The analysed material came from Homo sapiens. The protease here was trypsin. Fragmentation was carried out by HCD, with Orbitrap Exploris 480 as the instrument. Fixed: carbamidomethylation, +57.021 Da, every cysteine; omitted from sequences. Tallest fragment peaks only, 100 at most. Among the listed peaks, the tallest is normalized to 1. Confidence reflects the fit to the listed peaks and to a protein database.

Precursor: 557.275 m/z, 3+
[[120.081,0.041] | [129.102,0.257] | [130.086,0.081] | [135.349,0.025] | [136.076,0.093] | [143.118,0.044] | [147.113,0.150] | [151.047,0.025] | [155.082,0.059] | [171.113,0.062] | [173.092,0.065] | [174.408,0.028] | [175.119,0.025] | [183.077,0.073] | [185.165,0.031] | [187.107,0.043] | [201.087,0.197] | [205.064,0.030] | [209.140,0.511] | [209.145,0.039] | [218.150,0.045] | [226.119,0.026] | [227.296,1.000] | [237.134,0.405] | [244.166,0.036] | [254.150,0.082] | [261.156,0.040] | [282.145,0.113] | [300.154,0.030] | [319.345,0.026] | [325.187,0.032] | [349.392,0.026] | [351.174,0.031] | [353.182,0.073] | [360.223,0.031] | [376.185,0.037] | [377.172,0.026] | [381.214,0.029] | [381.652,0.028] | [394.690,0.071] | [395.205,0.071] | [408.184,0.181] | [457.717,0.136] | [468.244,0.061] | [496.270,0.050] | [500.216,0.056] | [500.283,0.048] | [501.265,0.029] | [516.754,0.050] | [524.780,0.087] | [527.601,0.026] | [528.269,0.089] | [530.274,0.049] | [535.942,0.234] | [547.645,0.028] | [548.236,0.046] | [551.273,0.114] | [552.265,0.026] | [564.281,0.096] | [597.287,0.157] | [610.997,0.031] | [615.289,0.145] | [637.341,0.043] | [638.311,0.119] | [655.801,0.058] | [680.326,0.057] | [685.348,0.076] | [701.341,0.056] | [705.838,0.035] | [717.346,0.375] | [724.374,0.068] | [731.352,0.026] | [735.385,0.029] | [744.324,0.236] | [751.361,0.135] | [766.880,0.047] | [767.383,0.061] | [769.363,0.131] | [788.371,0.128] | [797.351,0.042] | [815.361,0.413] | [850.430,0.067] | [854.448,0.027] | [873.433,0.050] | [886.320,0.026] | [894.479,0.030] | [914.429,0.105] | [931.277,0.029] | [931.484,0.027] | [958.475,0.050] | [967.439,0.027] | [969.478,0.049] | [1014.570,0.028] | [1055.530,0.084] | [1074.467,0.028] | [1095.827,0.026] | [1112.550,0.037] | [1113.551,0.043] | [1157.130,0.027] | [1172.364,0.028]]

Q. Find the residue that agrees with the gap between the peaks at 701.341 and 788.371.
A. The spacing of 87.030 matches serine (S), whose residue mass is 87.032.

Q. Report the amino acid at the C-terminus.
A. K, that is, lysine.

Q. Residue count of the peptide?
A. The peptide is 16 residues long.

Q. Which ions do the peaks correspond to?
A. 209.140 a2 | 237.134 b2 | 717.346 y14(2+) | 129.102 y1-H2O | 535.942 precursor-CH4SO(3+) | 147.113 y1 | 615.289 b6 | 769.363 b8 | 788.371 y7 | 638.311 y12(2+) | 551.273 precursor-H2O(3+) | 564.281 y5 | 136.076 imm(Y) | 528.269 y10(2+) | 1055.530 y10 | 130.086 y1-NH3 | 685.348 y14-CH4SO(2+) | 394.690 y7(2+) | 395.205 b4 | 724.374 y7-CH4SO | 767.383 y15(2+) isotope | 655.801 b13(2+) | 701.341 y6 | 496.270 y10-CH4SO(2+) | 958.475 y9 | 969.478 b10 | 500.283 y5-CH4SO | 766.880 y15(2+) | 1113.551 y11 isotope | 637.341 y6-CH4SO | 261.156 y2 | 1112.550 y11 | 325.187 int(GPGL) | 360.223 y3 | 351.174 y6(2+) | 894.479 y9-CH4SO

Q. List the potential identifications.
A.
#1 HVSAYGPGLSHGM[Oxidation]VNK: 99%

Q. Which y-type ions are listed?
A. y1, y2, y3, y5, y6, y7, y9, y10, y11, y12, y14 and y15.